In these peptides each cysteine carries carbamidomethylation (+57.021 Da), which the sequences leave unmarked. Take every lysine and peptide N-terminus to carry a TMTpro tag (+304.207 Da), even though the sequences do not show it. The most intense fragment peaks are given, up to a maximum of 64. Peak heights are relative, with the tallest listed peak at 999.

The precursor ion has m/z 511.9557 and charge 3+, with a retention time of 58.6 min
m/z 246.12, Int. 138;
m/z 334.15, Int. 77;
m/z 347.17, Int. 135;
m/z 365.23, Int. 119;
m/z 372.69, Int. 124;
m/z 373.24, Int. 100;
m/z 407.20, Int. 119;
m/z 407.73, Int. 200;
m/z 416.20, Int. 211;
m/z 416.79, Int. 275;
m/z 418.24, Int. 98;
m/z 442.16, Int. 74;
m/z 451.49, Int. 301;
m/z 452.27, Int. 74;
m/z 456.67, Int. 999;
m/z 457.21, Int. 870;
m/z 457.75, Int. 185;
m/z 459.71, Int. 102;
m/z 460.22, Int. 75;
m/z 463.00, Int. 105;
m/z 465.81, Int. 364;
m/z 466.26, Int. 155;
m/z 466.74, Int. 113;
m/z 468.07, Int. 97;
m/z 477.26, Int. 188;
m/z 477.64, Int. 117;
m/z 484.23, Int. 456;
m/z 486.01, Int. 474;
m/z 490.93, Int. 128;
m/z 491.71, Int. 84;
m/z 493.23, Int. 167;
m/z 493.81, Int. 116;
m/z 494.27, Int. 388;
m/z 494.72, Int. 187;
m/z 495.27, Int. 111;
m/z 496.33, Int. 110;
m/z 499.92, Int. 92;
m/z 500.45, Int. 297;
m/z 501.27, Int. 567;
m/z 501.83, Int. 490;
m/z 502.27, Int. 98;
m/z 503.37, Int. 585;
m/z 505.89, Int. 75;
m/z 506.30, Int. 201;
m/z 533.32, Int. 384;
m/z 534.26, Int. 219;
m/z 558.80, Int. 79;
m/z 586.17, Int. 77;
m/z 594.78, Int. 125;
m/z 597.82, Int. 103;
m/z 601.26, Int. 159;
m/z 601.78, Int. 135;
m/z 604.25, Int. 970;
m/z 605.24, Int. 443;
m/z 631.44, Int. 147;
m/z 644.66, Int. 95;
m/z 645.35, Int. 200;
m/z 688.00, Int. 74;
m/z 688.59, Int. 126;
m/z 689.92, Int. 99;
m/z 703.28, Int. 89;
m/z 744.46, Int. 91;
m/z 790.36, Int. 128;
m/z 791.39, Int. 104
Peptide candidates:
1. APTGLSVADATAR (0.90)
Modified residues: only the fixed ones
Share of listed intensity explained: 29%
Bond coverage: 8 of 12
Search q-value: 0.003
Protein match: chitinase (KY5_0974, A0A291Q306)
Order not shown by the fragments: A1-G4, A12-R13
Peak assignments: 246.12: y2; 347.17: y3; 418.24: y4; 533.32: y5; 604.25: y6; 703.28: y7; 790.36: y8; 631.44: b4; 744.46: b5; 416.20: b6^2+; 465.81: b7^2+; 501.27: b8^2+; 558.80: b9^2+; 506.30: p-H2O^3+; 605.24: y6 13C

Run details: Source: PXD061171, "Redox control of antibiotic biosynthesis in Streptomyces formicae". Taxon: Streptomyces formicae. Conditions of this sample: material: whole-cell biomass; medium: SFM agar; time: 5 days growth. The protease used was trypsin. The instrument was Orbitrap Eclipse, and the fragmentation method was CID. Fragment masses are of low resolution, good to about 0.5 m/z.